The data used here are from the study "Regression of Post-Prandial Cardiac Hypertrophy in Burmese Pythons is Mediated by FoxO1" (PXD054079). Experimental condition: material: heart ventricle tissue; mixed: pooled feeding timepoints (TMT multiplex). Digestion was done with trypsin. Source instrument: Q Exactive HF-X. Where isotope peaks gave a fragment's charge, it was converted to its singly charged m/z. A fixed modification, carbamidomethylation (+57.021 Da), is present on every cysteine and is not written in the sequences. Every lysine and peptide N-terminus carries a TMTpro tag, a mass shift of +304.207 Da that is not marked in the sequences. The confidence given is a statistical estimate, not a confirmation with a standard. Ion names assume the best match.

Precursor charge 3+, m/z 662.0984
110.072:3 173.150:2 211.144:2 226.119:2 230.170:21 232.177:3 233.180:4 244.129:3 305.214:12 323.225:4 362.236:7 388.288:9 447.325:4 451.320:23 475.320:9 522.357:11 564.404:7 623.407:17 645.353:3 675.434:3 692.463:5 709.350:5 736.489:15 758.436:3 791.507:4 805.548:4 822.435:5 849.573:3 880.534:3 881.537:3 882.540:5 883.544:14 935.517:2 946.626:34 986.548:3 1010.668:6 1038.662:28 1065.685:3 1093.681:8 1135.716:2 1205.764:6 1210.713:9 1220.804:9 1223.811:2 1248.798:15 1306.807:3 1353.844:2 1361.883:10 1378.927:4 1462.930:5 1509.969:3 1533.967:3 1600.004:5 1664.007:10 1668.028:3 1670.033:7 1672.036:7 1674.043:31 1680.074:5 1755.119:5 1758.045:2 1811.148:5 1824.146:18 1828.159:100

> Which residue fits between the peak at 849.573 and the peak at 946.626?
Difference 97.053, in line with proline (P) (residue mass 97.053).

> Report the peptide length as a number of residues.
A total of 10 residues.

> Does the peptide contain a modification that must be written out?
No, none.

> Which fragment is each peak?
946.626: y6, 1038.662: b4, 451.320: y1, 623.407: y3, 1248.798: b6, 736.489: y4, 305.214: intact tag, 522.357: y2, 1361.883: b7, 1220.804: a6, 475.320: b2, 362.236: b1, 1010.668: a4, 1462.930: b8, 447.325: a2, 1378.927: y7, 1509.969: y8, 1533.967: b9, 849.573: y5, 1135.716: b5

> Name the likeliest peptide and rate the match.
GIMKPILTAK, 99%

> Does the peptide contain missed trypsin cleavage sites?
There are none.

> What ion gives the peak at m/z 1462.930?
Assignment for m/z 1462.930: b8, i.e. the first 8 residues (GIMKPILT), charge 1+.

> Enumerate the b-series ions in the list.
b1, b2, b4, b5, b6, b7, b8 and b9.

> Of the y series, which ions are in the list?
y1, y2, y3, y4, y5, y6, y7 and y8.